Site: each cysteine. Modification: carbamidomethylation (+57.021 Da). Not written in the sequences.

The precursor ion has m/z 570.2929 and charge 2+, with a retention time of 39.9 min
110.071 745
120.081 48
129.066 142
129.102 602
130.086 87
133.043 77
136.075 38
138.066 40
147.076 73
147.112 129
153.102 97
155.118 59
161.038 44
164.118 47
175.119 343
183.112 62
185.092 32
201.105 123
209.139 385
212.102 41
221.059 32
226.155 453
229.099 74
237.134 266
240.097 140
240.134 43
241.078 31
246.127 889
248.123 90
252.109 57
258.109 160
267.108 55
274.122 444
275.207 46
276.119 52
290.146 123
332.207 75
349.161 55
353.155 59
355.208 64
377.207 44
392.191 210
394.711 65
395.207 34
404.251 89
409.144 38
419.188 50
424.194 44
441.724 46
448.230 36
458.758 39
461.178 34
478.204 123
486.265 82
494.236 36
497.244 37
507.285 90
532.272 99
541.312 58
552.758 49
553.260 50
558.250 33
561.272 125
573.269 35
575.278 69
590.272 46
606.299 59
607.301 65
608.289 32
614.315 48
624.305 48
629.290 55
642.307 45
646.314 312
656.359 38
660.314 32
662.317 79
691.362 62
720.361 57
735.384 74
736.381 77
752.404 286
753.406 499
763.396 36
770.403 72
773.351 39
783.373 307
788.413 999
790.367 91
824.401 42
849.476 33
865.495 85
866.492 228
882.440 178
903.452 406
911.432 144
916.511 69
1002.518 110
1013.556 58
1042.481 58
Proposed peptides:
* HVIQSPSTDR	0.99
Molecular formula: C47H78N16O17; Theoretical neutral mass: 1138.5731 Da; Error: -1.6 ppm; Share of listed intensity explained: 21%; Bond coverage: 6 of 9; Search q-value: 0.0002; From protein: S phase cyclin A-associated protein in the ER (Scaper, F8VQ70); Position in protein: 180-189; Organism: Mus musculus
Peak labels:
175.119 → y1
290.146 → y2
575.278 → y5
790.367 → y7
903.452 → y8
1002.518 → y9
237.134 → b2
558.250 → y5-NH3
332.207 → b3-H2O
209.139 → a2
110.071 → Imm-H

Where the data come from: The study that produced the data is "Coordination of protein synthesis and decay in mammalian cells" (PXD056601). The sample was obtained from Mus musculus. The peptides result from digestion with trypsin. Run on Orbitrap Exploris 480, fragmented with HCD.